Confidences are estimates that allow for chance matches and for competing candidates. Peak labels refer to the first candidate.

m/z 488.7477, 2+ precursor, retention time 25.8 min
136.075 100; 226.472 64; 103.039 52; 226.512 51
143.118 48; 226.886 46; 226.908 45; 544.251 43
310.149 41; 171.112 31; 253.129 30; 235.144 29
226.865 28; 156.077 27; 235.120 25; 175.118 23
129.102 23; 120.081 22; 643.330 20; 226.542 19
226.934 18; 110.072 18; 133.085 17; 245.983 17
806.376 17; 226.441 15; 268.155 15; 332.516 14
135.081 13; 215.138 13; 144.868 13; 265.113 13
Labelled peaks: {"136.075": "imm(Y)", "143.118": "a2", "544.251": "y5", "310.149": "y3", "171.112": "b2", "253.129": "y2", "156.077": "y1", "235.120": "y2-H2O", "120.081": "imm(F)", "110.072": "imm(H)", "806.376": "y7"}
Top hit: VAYVSFGPH
Est. probability: 0.99
Theoretical neutral mass: 975.4814 Da
Share of listed intensity explained: 42%
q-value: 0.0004
Protein match: Large ribosomal subunit protein eL14 (RPL14, P50914)
Residues: 12-20
Protein's organism: Homo sapiens
Termini: one end was not made by the enzyme
Stretches of unproven order: V1-A2, Y3-V4, S5-F6

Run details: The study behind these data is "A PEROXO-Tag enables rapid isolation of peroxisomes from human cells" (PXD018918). The sample was obtained from Homo sapiens. Recorded for this sample: strain: HEK293T; material: peroxisome immunoprecipitate; extract: anti-HA immunoprecipitation (PEROXO-IP); pool: Control-PEROXO and HA-PEROXO cells combined, high pH fractionated. The digestion used trypsin. Setup: Q Exactive HF-X, HCD.